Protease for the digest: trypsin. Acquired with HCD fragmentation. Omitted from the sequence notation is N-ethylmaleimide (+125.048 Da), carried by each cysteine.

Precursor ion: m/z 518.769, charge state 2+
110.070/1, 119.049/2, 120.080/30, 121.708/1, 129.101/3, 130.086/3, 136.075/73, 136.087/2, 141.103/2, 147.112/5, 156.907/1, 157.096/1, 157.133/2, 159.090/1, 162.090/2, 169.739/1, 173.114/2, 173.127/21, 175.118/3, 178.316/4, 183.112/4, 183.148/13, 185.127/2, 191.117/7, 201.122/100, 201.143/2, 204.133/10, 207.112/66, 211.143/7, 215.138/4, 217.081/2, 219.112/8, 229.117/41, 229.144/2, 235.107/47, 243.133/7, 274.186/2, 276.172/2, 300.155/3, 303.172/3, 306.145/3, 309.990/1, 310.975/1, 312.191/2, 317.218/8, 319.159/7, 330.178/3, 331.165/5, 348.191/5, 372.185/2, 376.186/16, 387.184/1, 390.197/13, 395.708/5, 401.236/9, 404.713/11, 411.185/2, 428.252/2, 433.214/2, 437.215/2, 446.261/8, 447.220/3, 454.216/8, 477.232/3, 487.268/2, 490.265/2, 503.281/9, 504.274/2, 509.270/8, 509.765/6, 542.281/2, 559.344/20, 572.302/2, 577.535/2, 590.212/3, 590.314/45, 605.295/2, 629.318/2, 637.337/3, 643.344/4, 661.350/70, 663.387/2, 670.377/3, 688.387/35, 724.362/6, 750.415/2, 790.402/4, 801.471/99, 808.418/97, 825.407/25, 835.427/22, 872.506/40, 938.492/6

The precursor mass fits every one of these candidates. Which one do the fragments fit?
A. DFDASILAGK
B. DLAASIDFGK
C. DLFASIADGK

DLFASIADGK, choice C. Count of matched b and y ions: 2 for A, 6 for B and 12 for C.

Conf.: 99%
Ions assigned: 120.080 [immonium F] | 129.101 [y1-H2O] | 130.086 [y1-NH3] | 147.112 [y1] | 157.133 [int. IA-CO] | 185.127 [int. IA] | 191.117 [int. FA-CO] | 201.122 [a2] | 204.133 [y2] | 219.112 [int. FA] | 229.117 [b2] | 300.155 [int. IAD] | 306.145 [int. FAS] | 319.159 [y3] | 348.191 [a3] | 372.185 [y4-H2O] | 376.186 [b3] | 387.184 [int. SIAD] | 390.197 [y4] | 395.708 [y8-H2O++] | 404.713 [y8++] | 447.220 [b4] | 503.281 [y5] | 509.765 [parent-H2O++] | 572.302 [y6-H2O] | 590.314 [y6] | 643.344 [y7-H2O] | 661.350 [y7] | 790.402 [y8-H2O] | 808.418 [y8]
Apparently also in the isolation window: YALELEGLK, charge 2, m/z 518.29; its peaks: 235.107 [b2] | 317.218 [y3] | 446.261 [y4] | 477.232 [b4] | 559.344 [y5] | 688.387 [y6] | 801.471 [y7] | 872.506 [y8]